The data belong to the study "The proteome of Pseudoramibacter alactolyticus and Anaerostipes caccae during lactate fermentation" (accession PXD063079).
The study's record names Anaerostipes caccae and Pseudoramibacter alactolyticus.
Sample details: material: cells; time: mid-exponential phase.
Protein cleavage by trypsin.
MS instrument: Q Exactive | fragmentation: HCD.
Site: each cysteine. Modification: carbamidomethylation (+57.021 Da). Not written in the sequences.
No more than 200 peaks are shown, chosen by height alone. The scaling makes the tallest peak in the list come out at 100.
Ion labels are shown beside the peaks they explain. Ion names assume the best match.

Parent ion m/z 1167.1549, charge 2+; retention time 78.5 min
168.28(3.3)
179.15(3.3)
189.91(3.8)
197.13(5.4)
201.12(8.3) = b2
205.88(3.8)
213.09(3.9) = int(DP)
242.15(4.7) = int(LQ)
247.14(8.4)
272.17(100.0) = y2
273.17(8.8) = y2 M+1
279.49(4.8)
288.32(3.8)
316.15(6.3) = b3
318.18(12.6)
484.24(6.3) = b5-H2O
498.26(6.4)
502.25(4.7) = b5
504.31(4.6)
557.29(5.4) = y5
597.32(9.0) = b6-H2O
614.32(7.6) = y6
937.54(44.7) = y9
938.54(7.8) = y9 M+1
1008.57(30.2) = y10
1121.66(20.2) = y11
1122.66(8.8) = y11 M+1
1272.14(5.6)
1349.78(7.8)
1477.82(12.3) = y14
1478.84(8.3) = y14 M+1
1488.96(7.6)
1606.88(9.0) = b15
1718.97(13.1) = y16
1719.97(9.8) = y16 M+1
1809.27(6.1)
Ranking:
#1 SLDVSILQENLLAPILGIGDPR [99%]
Mods: none
Monoisotopic mass: 2332.3002 Da
Explained intensity: 79%
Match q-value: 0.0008
Protein match: DUF1015 domain-containing protein (HMP0721_1076, E6MGE3)
Protein positions: 322-343
Order not shown by the fragments: S1-L2, V4-S5, L7-Q8, E9-L11, P14-I15, I18-D20, P21-R22